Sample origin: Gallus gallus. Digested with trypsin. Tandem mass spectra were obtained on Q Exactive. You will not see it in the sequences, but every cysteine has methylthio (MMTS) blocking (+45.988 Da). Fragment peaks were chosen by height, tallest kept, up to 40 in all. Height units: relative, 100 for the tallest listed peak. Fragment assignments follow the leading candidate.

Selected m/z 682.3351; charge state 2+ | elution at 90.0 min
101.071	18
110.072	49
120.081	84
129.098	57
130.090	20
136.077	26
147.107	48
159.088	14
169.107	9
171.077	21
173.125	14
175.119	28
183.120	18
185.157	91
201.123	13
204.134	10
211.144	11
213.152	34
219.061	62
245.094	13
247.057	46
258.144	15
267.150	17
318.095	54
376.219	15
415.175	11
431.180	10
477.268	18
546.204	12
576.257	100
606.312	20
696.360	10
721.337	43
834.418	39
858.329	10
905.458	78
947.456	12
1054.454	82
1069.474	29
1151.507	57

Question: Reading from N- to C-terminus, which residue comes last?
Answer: Lysine, K.

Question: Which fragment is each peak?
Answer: y3+ +TQK (376.219), y4+ +T (477.268), y5+ +E (606.312), y6+ +D (721.337), y7+ +L (834.418), y8+ +A (905.458), y9+ +C (1054.454), y10+ +P (1151.507), y10++ (576.257), y2-NH3+ (258.144), int PCA (318.095), int LPCA (431.180), int PCALD (546.204), imm. Q (101.071)

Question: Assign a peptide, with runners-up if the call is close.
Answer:
1. VLPCALDETTQK - 99%

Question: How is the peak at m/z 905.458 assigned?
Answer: Identity of m/z 905.458: y8+ - the last 8 residues (ALDETTQK), charge 1+.

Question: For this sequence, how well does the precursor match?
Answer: Against the calculated m/z of 682.3334, the error is +2.4 ppm.

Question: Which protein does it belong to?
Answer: Protein mono-ADP-ribosyltransferase PARP3 (PARP3, E1BSI0), residues 181 to 192.